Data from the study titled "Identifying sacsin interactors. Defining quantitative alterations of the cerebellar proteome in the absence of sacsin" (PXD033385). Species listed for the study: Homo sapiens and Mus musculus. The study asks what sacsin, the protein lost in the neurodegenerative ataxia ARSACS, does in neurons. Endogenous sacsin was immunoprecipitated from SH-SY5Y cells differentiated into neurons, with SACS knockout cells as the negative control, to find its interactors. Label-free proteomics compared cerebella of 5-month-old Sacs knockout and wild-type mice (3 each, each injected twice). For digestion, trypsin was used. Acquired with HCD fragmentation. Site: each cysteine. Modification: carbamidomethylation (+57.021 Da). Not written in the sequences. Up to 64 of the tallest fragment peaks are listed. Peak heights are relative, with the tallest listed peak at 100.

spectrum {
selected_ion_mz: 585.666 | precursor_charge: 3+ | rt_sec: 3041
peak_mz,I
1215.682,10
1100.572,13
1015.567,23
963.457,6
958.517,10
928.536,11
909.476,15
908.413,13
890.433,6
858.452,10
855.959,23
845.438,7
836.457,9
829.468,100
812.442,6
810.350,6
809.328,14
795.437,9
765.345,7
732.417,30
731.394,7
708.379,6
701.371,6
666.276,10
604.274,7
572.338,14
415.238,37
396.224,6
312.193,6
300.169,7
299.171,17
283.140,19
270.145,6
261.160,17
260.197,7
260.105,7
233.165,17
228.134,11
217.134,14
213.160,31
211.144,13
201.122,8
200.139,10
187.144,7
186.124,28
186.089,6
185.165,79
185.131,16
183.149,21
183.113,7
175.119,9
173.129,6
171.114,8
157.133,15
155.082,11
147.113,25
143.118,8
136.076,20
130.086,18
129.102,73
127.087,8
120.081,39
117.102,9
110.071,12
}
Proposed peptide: IANLQSISVPFGGARPK
Conf.: secure, 99%
Alternatives: none in contention
Modifications: none
Chemical formula: C79H131N23O22
Share of listed intensity explained: 41%
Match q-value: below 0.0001
Organism: Mus musculus
Neutral mass: 1753.976 Da
Residues the ladder does not order: I1-A2, L4-Q5, S6-I7, F11-P16
Annotation: imm(F) at 120.081; y1-H2O at 129.102; y1-NH3 at 130.086; y1 at 147.113; a2 at 157.133; b2 at 185.131; int(GGA) at 186.089; b3 at 299.171; y8++ at 415.238; y7 at 732.417; y8-NH3 at 812.442; y8 at 829.468; y9 at 928.536; y10 at 1015.567; y12 at 1215.682